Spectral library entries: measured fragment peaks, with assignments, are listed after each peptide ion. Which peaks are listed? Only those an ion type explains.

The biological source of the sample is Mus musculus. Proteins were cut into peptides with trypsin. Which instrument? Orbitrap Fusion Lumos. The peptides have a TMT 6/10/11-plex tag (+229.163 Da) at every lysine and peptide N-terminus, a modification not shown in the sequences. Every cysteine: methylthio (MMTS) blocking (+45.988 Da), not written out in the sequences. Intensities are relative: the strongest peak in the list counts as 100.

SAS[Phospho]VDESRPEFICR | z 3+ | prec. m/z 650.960
MZ=102.055 | rel=1 | id=imm(E)
MZ=158.092 | rel=1 | id=y1-NH3
MZ=175.119 | rel=5 | id=y1
MZ=227.102 | rel=2 | id=int(PE)
MZ=230.170 | rel=4 | id=tag ion
MZ=307.089 | rel=2 | id=y2-NH3
MZ=317.202 | rel=2 | id=b1
MZ=388.239 | rel=2 | id=b2
MZ=405.685 | rel=3 | id=y6^2
MZ=457.261 | rel=4 | id=b3-H3PO4
MZ=475.223 | rel=1 | id=y7-NH3^2
MZ=522.269 | rel=4 | id=b8-H3PO4^2
MZ=527.252 | rel=23 | id=y8^2
MZ=556.329 | rel=4 | id=b4-H3PO4
MZ=582.768 | rel=4 | id=y9-H2O^2
MZ=584.268 | rel=5 | id=y4
MZ=591.773 | rel=18 | id=y9^2
MZ=618.301 | rel=100 | id=precursor-H3PO4^3
MZ=635.317 | rel=4 | id=b10-H3PO4^2
MZ=649.287 | rel=1 | id=y10^2
MZ=671.356 | rel=14 | id=b5-H3PO4
MZ=698.821 | rel=3 | id=y11^2
MZ=708.852 | rel=5 | id=b11-H3PO4^2
MZ=713.311 | rel=2 | id=y5
MZ=733.332 | rel=1 | id=y12-H3PO4^2
MZ=765.394 | rel=5 | id=b12-H3PO4^2
MZ=768.850 | rel=2 | id=y13-H3PO4^2
MZ=769.337 | rel=1 | id=b5
MZ=800.398 | rel=8 | id=b6-H3PO4
MZ=810.364 | rel=17 | id=y6
MZ=839.886 | rel=3 | id=b13-H3PO4^2
MZ=1036.470 | rel=1 | id=y8-NH3
Posterior probability: 99%

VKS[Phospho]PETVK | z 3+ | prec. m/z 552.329
MZ=230.170 | rel=17 | id=tag ion
MZ=301.243 | rel=3 | id=a1
MZ=329.238 | rel=4 | id=b1
MZ=343.751 | rel=6 | id=b2^2
MZ=376.275 | rel=8 | id=y1
MZ=378.262 | rel=56 | id=b3-H3PO4^2
MZ=427.250 | rel=4 | id=b3^2
MZ=475.344 | rel=3 | id=y2
MZ=491.310 | rel=3 | id=b5-H3PO4^2
MZ=519.670 | rel=100 | id=precursor-H3PO4^3
MZ=540.298 | rel=2 | id=b5^2
MZ=541.833 | rel=1 | id=b6-H3PO4^2
MZ=546.325 | rel=5 | id=precursor-H2O^3
MZ=576.391 | rel=7 | id=y3
MZ=614.886 | rel=4 | id=y7-H3PO4^2
MZ=687.422 | rel=1 | id=y4-H2O
MZ=755.517 | rel=2 | id=b3-H3PO4
MZ=784.476 | rel=2 | id=y5-H2O
MZ=802.486 | rel=25 | id=y5
MZ=871.507 | rel=2 | id=y6-H3PO4
Posterior probability: 99%

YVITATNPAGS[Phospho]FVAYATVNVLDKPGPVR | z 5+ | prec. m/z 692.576
MZ=120.081 | rel=30 | id=imm(F)
MZ=136.076 | rel=58 | id=imm(Y)
MZ=169.097 | rel=10 | id=int(PA)
MZ=173.092 | rel=8 | id=int(TA)
MZ=175.119 | rel=14 | id=y1
MZ=186.124 | rel=8 | id=y3^2
MZ=207.113 | rel=15 | id=int(AY-CO)
MZ=226.118 | rel=10 | id=int(PAG)
MZ=230.170 | rel=42 | id=tag ion
MZ=235.108 | rel=9 | id=int(AY)
MZ=393.233 | rel=17 | id=b1
MZ=441.790 | rel=100 | id=y6^2
MZ=492.302 | rel=39 | id=b2
MZ=499.303 | rel=19 | id=y7^2
MZ=525.314 | rel=35 | id=y5
MZ=555.845 | rel=36 | id=y8^2
MZ=605.384 | rel=69 | id=b3
MZ=662.401 | rel=83 | id=y10^2
MZ=688.423 | rel=22 | id=b4-H2O
MZ=706.433 | rel=46 | id=b4
MZ=711.935 | rel=27 | id=y11^2
MZ=759.460 | rel=10 | id=b5-H2O
MZ=762.459 | rel=53 | id=y12^2
MZ=777.470 | rel=33 | id=b5
MZ=789.469 | rel=9 | id=y13-NH3^2
MZ=797.977 | rel=41 | id=y13^2
MZ=860.507 | rel=24 | id=b6-H2O
MZ=878.517 | rel=23 | id=b6
MZ=879.510 | rel=32 | id=y14^2
MZ=882.570 | rel=24 | id=y6
MZ=906.518 | rel=10 | id=y15-NH3^2
MZ=915.027 | rel=40 | id=y15^2
MZ=964.562 | rel=10 | id=y16^2
MZ=974.548 | rel=15 | id=b7-H2O
MZ=975.539 | rel=10 | id=b7-NH3
MZ=992.559 | rel=48 | id=b7
MZ=1110.683 | rel=9 | id=y8
Posterior probability: 98%

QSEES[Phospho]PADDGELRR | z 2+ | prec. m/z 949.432
MZ=175.119 | rel=18 | id=y1
MZ=230.170 | rel=11 | id=tag ion
MZ=330.234 | rel=5 | id=a1
MZ=358.229 | rel=11 | id=b1
MZ=444.304 | rel=4 | id=y3
MZ=445.262 | rel=6 | id=b2
MZ=574.303 | rel=11 | id=b3
MZ=612.360 | rel=6 | id=y5-H2O
MZ=630.368 | rel=12 | id=y5
MZ=675.352 | rel=6 | id=a4
MZ=703.344 | rel=6 | id=b4
MZ=727.385 | rel=6 | id=y6-H2O
MZ=745.395 | rel=6 | id=y6
MZ=772.368 | rel=16 | id=b5-H3PO4
MZ=813.382 | rel=5 | id=b13-H3PO4^2
MZ=900.439 | rel=100 | id=precursor-H3PO4^2
MZ=1028.513 | rel=4 | id=y9
MZ=1055.485 | rel=11 | id=b8-H3PO4
MZ=1170.510 | rel=12 | id=b9-H3PO4
MZ=1625.751 | rel=4 | id=b13-H3PO4
Posterior probability: 99%

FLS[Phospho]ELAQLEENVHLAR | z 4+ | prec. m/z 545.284
MZ=101.071 | rel=4 | id=imm(Q)
MZ=102.055 | rel=5 | id=imm(E)
MZ=110.071 | rel=7 | id=imm(H)
MZ=175.119 | rel=9 | id=y1
MZ=200.103 | rel=12 | id=int(AQ)
MZ=215.139 | rel=7 | id=int(EL-CO)
MZ=230.170 | rel=8 | id=tag ion
MZ=241.082 | rel=4 | id=int(EE-H2O)
MZ=243.134 | rel=6 | id=int(EL)
MZ=246.156 | rel=13 | id=y2
MZ=248.653 | rel=5 | id=y4^2
MZ=251.150 | rel=3 | id=int(HL)
MZ=259.092 | rel=4 | id=int(EE)
MZ=349.244 | rel=3 | id=a1
MZ=355.125 | rel=3 | id=int(EEN-H2O)
MZ=355.209 | rel=5 | id=y6^2
MZ=359.240 | rel=20 | id=y3
MZ=373.135 | rel=3 | id=int(EEN)
MZ=377.239 | rel=12 | id=b1
MZ=410.725 | rel=8 | id=y7-H2O^2
MZ=419.730 | rel=6 | id=y7^2
MZ=475.246 | rel=10 | id=y8-H2O^2
MZ=484.251 | rel=9 | id=y8^2
MZ=490.323 | rel=9 | id=b2
MZ=496.299 | rel=37 | id=y4
MZ=540.793 | rel=13 | id=y9^2
MZ=559.344 | rel=13 | id=b3-H3PO4
MZ=595.367 | rel=12 | id=y5
MZ=595.818 | rel=13 | id=y10-H2O^2
MZ=596.313 | rel=18 | id=y10-NH3^2
MZ=688.387 | rel=100 | id=b4-H3PO4
MZ=709.410 | rel=18 | id=y6
MZ=786.364 | rel=9 | id=b4
MZ=801.471 | rel=34 | id=b5-H3PO4
MZ=820.441 | rel=3 | id=y7-H2O
MZ=838.453 | rel=24 | id=y7
MZ=872.508 | rel=13 | id=b6-H3PO4
MZ=899.447 | rel=5 | id=b5
MZ=949.485 | rel=3 | id=y8-H2O
MZ=967.495 | rel=25 | id=y8
MZ=1000.566 | rel=3 | id=b7-H3PO4
MZ=1080.579 | rel=11 | id=y9
Posterior probability: 99%